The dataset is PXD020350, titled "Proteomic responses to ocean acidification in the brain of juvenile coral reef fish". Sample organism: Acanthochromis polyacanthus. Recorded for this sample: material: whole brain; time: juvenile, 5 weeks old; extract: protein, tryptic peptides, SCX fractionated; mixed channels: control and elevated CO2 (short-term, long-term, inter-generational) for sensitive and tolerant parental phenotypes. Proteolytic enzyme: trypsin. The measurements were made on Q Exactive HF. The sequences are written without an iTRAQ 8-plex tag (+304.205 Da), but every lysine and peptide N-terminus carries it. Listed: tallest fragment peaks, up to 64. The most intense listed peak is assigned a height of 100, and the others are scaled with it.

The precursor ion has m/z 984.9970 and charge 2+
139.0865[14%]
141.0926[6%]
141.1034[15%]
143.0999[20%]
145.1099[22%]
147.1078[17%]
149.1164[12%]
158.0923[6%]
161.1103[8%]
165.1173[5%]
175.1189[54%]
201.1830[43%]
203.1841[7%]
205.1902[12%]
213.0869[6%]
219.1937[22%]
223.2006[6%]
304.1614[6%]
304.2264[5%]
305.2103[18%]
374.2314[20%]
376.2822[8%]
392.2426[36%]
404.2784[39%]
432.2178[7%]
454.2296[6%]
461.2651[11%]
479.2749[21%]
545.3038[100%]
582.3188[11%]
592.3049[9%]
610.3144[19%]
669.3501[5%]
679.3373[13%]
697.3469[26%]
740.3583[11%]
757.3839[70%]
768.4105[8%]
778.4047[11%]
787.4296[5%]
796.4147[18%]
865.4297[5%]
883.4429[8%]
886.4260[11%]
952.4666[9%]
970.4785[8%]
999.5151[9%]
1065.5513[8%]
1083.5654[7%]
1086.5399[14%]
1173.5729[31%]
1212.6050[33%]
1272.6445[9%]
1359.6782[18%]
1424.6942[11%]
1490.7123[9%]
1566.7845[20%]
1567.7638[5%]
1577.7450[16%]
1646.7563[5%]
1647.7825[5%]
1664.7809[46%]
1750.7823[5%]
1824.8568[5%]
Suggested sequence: SSMSVSSLEPDLQER (confidence 0.99)
PTMs: only the fixed ones | Formula: C74[13C]7H137N22[15N]O31S | Calculated monoisotopic mass: 1967.9777 Da | Error: +0.9 ppm | Cleavages seen: 13 of 14 | Source protein: Sidoreflexin (A0A3Q1GE95) | Location: 327-341 | Organism: Acanthochromis polyacanthus | Measured neutral mass: 1967.979 Da
Ions assigned:
y1-NH3	158.0923
y1	175.1189
int(PD)	213.0869
y2	304.1614
tag ion	305.2103
b1	392.2426
y3	432.2178
int(PDLQ)	454.2296
b2-H2O	461.2651
b2	479.2749
y4	545.3038
a3	582.3188
b3-H2O	592.3049
b3	610.3144
a4	669.3501
b4-H2O	679.3373
b4	697.3469
y6-NH3	740.3583
y6	757.3839
b5-H2O	778.4047
b5	796.4147
b6-H2O	865.4297
b6	883.4429
y7	886.4260
b7-H2O	952.4666
b7	970.4785
y8	999.5151
b8-H2O	1065.5513
b8	1083.5654
y9	1086.5399
y10	1173.5729
b9	1212.6050
y11	1272.6445
y12	1359.6782
b11	1424.6942
y13	1490.7123
y14	1577.7450